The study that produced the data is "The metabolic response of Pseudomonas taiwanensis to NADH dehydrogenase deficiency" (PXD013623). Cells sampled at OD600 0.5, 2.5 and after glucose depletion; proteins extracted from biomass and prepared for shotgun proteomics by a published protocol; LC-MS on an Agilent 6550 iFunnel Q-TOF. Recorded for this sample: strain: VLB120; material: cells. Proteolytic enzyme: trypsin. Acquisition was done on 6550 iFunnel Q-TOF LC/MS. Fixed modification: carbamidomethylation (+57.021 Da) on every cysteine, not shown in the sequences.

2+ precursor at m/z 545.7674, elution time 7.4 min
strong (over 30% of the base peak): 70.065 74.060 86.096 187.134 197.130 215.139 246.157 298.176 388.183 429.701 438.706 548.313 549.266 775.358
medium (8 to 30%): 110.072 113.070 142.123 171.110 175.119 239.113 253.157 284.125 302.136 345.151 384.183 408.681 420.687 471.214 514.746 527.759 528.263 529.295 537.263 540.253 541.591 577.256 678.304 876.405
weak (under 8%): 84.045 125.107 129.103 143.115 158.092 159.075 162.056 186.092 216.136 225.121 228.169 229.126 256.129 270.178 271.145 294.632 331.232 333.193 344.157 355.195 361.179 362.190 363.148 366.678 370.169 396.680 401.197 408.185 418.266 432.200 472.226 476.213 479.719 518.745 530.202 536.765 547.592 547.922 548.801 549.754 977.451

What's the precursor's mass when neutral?
In daltons, 1089.520, from (m/z − 1.00728) × 2.

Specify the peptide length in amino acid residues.
Number of residues: 10.

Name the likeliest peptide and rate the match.
LTTPTTDDAR, confident, 99%

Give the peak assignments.
70.065: imm(P)
74.060: imm(T)
86.096: imm(L/I)
158.092: y1-NH3
175.119: y1
197.130: b2-H2O
215.139: b2
229.126: y2-NH3
246.157: y2
298.176: b3-H2O
344.157: y3-NH3
361.179: y3
388.183: y7^2+
429.701: y8-H2O^2+
438.706: y8^2+
476.213: y4
536.765: precursor-H2O^2+
537.263: precursor-NH3^2+
577.256: y5
678.304: y6
775.358: y7
876.405: y8
977.451: y9

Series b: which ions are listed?
b2.